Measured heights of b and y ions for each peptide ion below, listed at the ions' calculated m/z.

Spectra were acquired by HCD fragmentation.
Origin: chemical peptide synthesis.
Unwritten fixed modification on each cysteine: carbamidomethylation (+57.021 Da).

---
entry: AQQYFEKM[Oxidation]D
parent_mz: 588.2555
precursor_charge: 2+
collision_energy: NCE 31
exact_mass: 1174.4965
ms2:
  134.045: 4  # y1+
  200.103: 100  # b2+
  281.080: 25  # y2+
  328.162: 38  # b3+
  343.147: 4  # y5++
  409.175: 49  # y3+
  491.225: 9  # b4+
  538.218: 33  # y4+
  638.293: 5  # b5+
  685.286: 43  # y5+
  767.336: 5  # b6+
  848.349: 40  # y6+
  976.408: 30  # y7+

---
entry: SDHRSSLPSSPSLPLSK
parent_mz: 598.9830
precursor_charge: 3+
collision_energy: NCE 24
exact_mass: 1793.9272
ms2:
  147.113: 4  # y1+
  203.066: 2  # b2+
  234.145: 5  # y2+
  335.649: 7  # b6++
  371.229: 54  # y7++
  392.191: 43  # b7++
  414.745: 12  # y8++
  440.717: 21  # b8++
  444.282: 16  # y4+
  484.233: 22  # b9++
  496.226: 2  # b4+
  506.787: 100  # y10++
  527.749: 37  # b10++
  557.366: 2  # y5+
  563.329: 4  # y11++
  576.276: 4  # b11++
  619.792: 6  # b12++
  644.398: 10  # y6+
  670.290: 7  # b6+
  676.334: 7  # b13++
  724.860: 2  # b14++
  728.412: 2  # y14++
  741.451: 66  # y7+
  781.402: 4  # b15++
  783.374: 79  # b7+
  796.941: 7  # y15++
  824.918: 3  # b16++
  828.483: 20  # y8+
  915.515: 19  # y9+
  967.459: 7  # b9+
  1012.567: 26  # y10+
  1054.491: 11  # b10+

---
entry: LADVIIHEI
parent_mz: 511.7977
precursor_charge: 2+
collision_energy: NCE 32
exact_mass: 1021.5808
ms2:
  132.102: 4  # y1+
  185.128: 52  # b2+
  300.155: 49  # b3+
  398.203: 100  # y3+
  399.224: 24  # b4+
  511.287: 41  # y4+
  624.372: 30  # y5+
  723.440: 13  # y6+
  838.467: 53  # y7+
  891.493: 3  # b8+
  909.504: 34  # y8+

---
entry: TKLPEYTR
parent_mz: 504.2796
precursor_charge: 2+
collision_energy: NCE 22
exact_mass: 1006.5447
ms2:
  230.150: 44  # b2+
  333.166: 1  # y5++
  343.234: 42  # b3+
  389.708: 6  # y6++
  439.230: 2  # y3+
  453.756: 4  # y7++
  665.325: 100  # y5+
  778.409: 56  # y6+

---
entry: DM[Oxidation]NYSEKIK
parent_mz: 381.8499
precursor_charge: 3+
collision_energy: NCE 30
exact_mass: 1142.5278
ms2:
  147.113: 94  # y1+
  194.650: 8  # y3++
  259.171: 2  # y4++
  260.197: 61  # y2+
  263.070: 41  # b2+
  302.687: 50  # y5++
  377.113: 19  # b3+
  384.219: 66  # y6++
  388.292: 43  # y3+
  441.240: 23  # y7++
  514.758: 3  # y8++
  517.334: 43  # y4+
  540.176: 7  # b4+
  604.366: 100  # y5+
  767.430: 19  # y6+
  881.473: 2  # y7+

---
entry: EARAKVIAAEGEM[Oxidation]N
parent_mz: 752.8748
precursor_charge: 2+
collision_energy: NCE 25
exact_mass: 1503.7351
ms2:
  133.061: 3  # y1+
  201.087: 1  # b2+
  280.096: 66  # y2+
  357.188: 5  # b3+
  409.139: 8  # y3+
  428.225: 4  # b4+
  466.160: 36  # y4+
  520.298: 4  # b10++
  548.809: 5  # b11++
  556.320: 17  # b5+
  595.203: 22  # y5+
  613.330: 35  # b12++
  652.835: 4  # y12++
  655.389: 33  # b6+
  666.240: 30  # y6+
  686.848: 100  # b13++
  688.354: 24  # y13++
  737.277: 38  # y7+
  768.473: 59  # b7+
  839.510: 34  # b8+
  850.361: 18  # y8+
  910.547: 36  # b9+
  949.430: 5  # y9+
  1039.589: 40  # b10+
  1077.525: 2  # y10+
  1096.611: 9  # b11+
  1148.562: 2  # y11+
  1225.654: 24  # b12+

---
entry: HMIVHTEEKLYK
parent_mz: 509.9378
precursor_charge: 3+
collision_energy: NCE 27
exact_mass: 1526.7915
ms2:
  147.113: 54  # y1+
  269.107: 60  # b2+
  309.663: 90  # b5++
  310.176: 47  # y2+
  360.187: 32  # b6++
  382.191: 28  # b3+
  423.260: 11  # y3+
  424.708: 19  # b7++
  455.748: 56  # y7++
  481.259: 84  # b4+
  489.229: 24  # b8++
  524.277: 34  # y8++
  551.355: 10  # y4+
  553.277: 38  # b9++
  573.811: 18  # y9++
  609.819: 62  # b10++
  618.318: 25  # b5+
  630.353: 59  # y10++
  680.398: 27  # y5+
  691.350: 61  # b11++
  695.874: 100  # y11++
  809.440: 37  # y6+
  848.408: 3  # b7+
  910.488: 71  # y7+
  977.451: 4  # b8+
  1047.547: 8  # y8+
  1105.546: 3  # b9+
  1146.615: 2  # y9+

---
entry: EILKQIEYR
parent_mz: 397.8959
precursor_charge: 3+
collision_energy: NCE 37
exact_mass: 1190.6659
ms2:
  175.119: 41  # y1+
  243.134: 5  # b2+
  338.182: 100  # y2+
  418.735: 7  # y6++
  467.225: 54  # y3+
  580.309: 36  # y4+
  612.372: 1  # b5+
  708.367: 55  # y5+
  836.462: 7  # y6+

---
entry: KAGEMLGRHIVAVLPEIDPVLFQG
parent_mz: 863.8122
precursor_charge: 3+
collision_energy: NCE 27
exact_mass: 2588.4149
ms2:
  204.098: 36  # y2+
  351.166: 29  # y3+
  464.250: 8  # y4+
  547.300: 2  # b10++
  596.835: 5  # b11++
  632.353: 14  # b12++
  660.372: 10  # y6+
  681.887: 27  # b13++
  738.429: 50  # b14++
  786.956: 3  # b15++
  843.451: 3  # b8+
  851.477: 20  # b16++
  908.019: 20  # b17++
  965.533: 100  # b18++
  1014.059: 7  # b19++
  1063.593: 57  # b20++
  1093.594: 3  # b10+
  1114.578: 3  # y10+
  1120.135: 52  # b21++
  1193.669: 17  # b22++
  1362.767: 5  # b13+
  1475.852: 4  # b14+

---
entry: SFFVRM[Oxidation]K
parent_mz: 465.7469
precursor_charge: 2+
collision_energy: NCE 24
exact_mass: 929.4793
ms2:
  147.113: 3  # y1+
  235.108: 48  # b2+
  294.148: 2  # y2+
  348.697: 61  # y5++
  382.176: 13  # b3+
  422.231: 25  # y6++
  450.249: 15  # y3+
  549.318: 33  # y4+
  637.346: 5  # b5+
  696.386: 100  # y5+
  784.381: 4  # b6+
  843.455: 1  # y6+